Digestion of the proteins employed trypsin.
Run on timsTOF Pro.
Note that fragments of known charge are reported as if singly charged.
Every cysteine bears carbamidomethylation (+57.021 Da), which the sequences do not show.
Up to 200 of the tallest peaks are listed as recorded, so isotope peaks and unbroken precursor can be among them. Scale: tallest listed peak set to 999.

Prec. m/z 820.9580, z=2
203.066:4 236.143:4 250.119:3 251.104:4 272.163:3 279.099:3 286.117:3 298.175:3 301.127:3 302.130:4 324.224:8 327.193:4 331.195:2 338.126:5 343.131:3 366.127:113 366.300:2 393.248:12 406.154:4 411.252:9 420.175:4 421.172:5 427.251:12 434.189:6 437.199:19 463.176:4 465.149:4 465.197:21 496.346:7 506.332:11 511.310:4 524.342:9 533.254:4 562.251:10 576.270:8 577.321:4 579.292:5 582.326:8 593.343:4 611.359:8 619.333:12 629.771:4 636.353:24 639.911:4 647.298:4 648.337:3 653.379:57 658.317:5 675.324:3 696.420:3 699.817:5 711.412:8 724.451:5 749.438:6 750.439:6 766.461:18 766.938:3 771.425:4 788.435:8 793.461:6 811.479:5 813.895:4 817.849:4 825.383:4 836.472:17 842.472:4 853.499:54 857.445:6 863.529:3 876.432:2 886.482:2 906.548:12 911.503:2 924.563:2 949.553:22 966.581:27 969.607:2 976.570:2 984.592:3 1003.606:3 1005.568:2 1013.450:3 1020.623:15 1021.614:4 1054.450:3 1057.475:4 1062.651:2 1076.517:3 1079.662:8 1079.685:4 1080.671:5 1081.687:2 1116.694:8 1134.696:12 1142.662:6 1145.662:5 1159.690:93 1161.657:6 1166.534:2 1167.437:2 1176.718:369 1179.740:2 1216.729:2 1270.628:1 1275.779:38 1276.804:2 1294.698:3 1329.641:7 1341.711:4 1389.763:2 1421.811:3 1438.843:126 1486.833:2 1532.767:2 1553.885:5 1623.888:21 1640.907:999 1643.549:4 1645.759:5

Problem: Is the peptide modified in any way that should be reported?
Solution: No, nothing to report.

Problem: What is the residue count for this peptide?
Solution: It contains 14 residues.

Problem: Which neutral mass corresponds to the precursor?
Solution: 1639.901 Da, where the mass equals 2 times (m/z − 1.00728).

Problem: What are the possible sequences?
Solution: SDYVPLLSLPQRPR 0.99

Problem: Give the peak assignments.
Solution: 653.38: y5, 766.46: y6, 853.50: y7, 427.25: y7 2+, 966.58: y8, 1079.66: y9, 1176.72: y10, 1275.78: y11, 1438.84: y12, 1553.89: y13, 203.07: b2, 366.13: b3, 465.20: b4, 562.25: b5, 675.32: b6, 636.35: y5-NH3, 749.44: y6-NH3, 836.47: y7-NH3, 949.55: y8-NH3, 1159.69: y10-NH3, 1421.81: y12-NH3, 711.41: y12-NH3 2+, 857.45: b8-H2O, 437.20: a4, 1640.91: prec, 298.18: internal-SLP, 324.22: internal-PLL, 524.34: internal-PLLSL, 1080.67: y9 isotope

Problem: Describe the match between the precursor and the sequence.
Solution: The m/z calculates to 820.9596, so the error is -1.9 ppm.

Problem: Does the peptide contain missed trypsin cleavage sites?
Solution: None present.